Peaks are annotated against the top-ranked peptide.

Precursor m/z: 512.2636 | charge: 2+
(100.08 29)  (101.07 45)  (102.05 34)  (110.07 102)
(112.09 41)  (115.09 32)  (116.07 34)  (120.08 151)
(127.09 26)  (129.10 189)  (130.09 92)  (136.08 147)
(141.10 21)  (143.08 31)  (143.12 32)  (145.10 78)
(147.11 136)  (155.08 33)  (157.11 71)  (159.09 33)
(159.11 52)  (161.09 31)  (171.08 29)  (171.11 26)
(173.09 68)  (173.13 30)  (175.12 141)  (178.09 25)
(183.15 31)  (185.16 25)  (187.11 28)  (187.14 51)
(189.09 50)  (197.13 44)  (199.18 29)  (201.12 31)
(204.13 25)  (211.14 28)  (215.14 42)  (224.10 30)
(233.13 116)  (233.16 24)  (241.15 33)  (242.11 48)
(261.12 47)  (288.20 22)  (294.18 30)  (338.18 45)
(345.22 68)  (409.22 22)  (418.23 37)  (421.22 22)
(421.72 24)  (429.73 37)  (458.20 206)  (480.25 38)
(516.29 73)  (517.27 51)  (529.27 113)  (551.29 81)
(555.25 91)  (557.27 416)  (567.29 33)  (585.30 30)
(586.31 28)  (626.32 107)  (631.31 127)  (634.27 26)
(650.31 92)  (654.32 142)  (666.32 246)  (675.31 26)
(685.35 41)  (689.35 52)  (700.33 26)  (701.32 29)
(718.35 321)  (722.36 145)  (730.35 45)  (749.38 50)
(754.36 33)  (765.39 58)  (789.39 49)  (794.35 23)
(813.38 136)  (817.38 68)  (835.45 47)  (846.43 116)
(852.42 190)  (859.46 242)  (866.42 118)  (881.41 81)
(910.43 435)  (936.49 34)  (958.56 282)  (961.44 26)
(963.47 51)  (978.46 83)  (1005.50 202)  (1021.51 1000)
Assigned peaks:
- y1, 147.11
- y2, 294.18
- y4, 585.30
- y5, 722.36
- y6, 835.45
- y6++, 418.23
- y7, 936.49
- b2, 189.09
- b5, 567.29
- b6, 730.35
- y1-H2O, 129.10
- y1-NH3, 130.09
- b2-H2O, 171.08
- a2, 161.09
- immonium Q, 101.07
- immonium H, 110.07
- immonium F, 120.08
- immonium Y, 136.08
Match: STLHQYFK
Assignment confidence: 0.90
Molecular formula: C48H70N12O13 | Calculated monoisotopic mass: 1022.5185 Da | Precursor error: -5.7 ppm | Bond coverage: 7 of 7 | Order not shown by the fragments: none

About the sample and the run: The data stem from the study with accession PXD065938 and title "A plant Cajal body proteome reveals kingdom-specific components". The sample comes from Nicotiana benthamiana. The sample: material: leaf nuclear fractions and isolated Cajal bodies; extract: fluorescence-activated sorted nuclei and particles, crosslink reversed; method: label-free, Orbitrap Exploris 480, top20 HCD; pooled peak list. Enzyme: trypsin. Where isotope peaks gave a fragment's charge, it was converted to its singly charged m/z.